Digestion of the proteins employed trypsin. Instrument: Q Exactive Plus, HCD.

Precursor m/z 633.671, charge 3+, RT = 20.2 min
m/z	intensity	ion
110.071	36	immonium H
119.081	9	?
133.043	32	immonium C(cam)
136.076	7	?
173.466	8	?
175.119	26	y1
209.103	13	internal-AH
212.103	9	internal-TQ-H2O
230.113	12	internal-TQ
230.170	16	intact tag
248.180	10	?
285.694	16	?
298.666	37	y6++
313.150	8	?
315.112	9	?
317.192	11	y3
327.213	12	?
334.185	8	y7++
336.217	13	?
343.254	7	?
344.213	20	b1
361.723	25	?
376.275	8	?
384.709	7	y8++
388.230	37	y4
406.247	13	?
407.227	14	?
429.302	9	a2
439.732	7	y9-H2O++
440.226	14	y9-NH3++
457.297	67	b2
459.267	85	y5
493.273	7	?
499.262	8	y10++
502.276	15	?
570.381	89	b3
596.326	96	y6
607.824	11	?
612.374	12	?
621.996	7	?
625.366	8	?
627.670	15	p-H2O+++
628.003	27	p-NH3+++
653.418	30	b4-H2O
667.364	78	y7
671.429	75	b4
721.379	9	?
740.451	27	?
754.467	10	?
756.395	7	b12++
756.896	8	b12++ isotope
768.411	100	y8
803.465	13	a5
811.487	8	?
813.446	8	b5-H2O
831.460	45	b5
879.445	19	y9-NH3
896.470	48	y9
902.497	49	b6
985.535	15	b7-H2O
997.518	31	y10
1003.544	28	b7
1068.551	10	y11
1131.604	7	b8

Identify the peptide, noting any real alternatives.
[TMT6plex]-NLLTC[Carbamidomethyl]ATQTAHAAAAR (0.99)

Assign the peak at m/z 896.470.
The ion y9 gives the peak at m/z 896.470; it corresponds to the last 9 residues (QTAHAAAAR), charge 1+.

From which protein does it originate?
Succinate dehydrogenase [ubiquinone] flavoprotein subunit, mitochondrial (CTHT_0057970, G0SCP6, Chaetomium thermophilum), residues 572 to 587.